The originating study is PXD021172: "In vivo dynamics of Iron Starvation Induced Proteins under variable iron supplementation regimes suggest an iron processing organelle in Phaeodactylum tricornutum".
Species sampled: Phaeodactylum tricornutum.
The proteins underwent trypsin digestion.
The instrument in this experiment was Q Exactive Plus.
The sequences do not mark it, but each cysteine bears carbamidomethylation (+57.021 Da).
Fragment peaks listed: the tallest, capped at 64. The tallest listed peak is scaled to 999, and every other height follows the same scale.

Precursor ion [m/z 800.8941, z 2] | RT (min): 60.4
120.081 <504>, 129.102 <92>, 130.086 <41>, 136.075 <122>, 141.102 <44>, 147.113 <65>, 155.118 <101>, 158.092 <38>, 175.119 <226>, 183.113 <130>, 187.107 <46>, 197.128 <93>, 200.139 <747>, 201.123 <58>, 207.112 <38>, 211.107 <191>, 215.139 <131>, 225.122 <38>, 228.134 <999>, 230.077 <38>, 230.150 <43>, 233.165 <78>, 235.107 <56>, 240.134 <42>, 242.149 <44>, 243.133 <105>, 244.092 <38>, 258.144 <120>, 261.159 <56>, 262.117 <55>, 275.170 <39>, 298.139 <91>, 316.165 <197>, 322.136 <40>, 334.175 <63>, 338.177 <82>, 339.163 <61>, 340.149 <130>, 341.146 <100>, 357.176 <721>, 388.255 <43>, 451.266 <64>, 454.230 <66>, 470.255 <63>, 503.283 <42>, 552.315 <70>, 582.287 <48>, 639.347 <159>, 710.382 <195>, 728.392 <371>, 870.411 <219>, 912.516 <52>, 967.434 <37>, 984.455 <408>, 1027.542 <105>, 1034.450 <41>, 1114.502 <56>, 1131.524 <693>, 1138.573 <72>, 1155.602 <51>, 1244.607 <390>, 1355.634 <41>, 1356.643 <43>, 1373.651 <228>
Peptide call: NLEIFNCASTLYR
Certainty: confident
Modifications: only the fixed ones; Formula: C70H109N19O22S; Calculated mass: 1599.7715 Da; Mass error: +1.3 ppm; Cleavages seen: 10 of 12; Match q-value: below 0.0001; Protein match: Leucine-rich repeat-containing N-terminal plant-type domain-containing protein (PHATRDRAFT_45679, B7FYI1); Location: 485-497; Taxon: Phaeodactylum tricornutum; Residues the ladder does not order: N1-L2, L11-Y12
Assigned peaks: 175.119 y1 | 451.266 y3 | 552.315 y4 | 639.347 y5 | 710.382 y6 | 870.411 y7 | 984.455 y8 | 1131.524 y9 | 1244.607 y10 | 1373.651 y11 | 228.134 b2 | 357.176 b3 | 470.255 b4 | 158.092 y1-NH3 | 967.434 y8-NH3 | 1114.502 y9-NH3 | 1355.634 y11-H2O | 211.107 b2-NH3 | 339.163 b3-H2O | 340.149 b3-NH3 | 200.139 a2 | 197.128 internal TL-H2O | 215.139 internal TL | 225.122 internal LE-H2O | 233.165 internal IF-CO | 243.133 internal LE | 261.159 internal IF | 262.117 internal FN | 120.081 imm. F | 136.075 imm. Y | 1356.643 y11-H2O 13C
Probably co-isolated: VSFLQDLAPQDIQK (2+, m/z 801.43): 147.113 y1 | 187.107 b2 | 275.170 y2 | 334.175 b3 | 388.255 y3 | 503.283 y4 | 728.392 y6 | 912.516 y8 | 1027.542 y9 | 1155.602 y10